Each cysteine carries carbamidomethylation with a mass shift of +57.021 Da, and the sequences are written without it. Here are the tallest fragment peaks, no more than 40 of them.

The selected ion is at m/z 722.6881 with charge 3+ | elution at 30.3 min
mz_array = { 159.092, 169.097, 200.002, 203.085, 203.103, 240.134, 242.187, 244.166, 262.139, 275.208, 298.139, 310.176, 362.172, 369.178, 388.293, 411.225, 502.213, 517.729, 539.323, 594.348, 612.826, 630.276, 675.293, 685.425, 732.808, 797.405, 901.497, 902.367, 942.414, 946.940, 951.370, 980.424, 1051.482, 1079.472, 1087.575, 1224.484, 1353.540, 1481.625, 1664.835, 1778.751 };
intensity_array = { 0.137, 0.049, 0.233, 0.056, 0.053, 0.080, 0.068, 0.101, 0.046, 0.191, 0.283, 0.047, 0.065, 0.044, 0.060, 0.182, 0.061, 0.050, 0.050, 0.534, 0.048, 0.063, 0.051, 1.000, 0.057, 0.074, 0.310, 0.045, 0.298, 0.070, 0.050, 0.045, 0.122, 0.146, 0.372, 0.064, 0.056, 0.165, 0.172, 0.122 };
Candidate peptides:
- KEEDAGPTNHWTDPAELKK (confidence 99%)
Formula: C94H144N26O33 | Precursor error: +1.6 ppm | Intensity explained: 73% | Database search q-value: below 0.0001 | Source protein: Phosphoenolpyruvate carboxykinase [GTP] (pckG, A0A0B7H049) | Precursor neutral mass: 2165.042 Da
Assignments: y6 (685.425), y9 (1087.575), y8 (901.497), b9 (942.414), int(PAE) (298.139), y2 (275.208), int(PAEL) (411.225), y15 (1664.835), b13 (1481.625), b10 (1079.472), imm W (159.092), b16 (1778.751), a10 (1051.482), b2-H2O (240.134), y14²⁺ (797.405), int(LK) (242.187), b6 (630.276), b4 (502.213), y3 (388.293), b13-NH3²⁺ (732.808), b12-NH3²⁺ (675.293), int(PA) (169.097), y10²⁺ (612.826), b3-H2O (369.178)

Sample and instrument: Conditions of this sample: organism: Treponema phagedenis; material: cell pellet. The digestion used trypsin. Instrument: Q Exactive.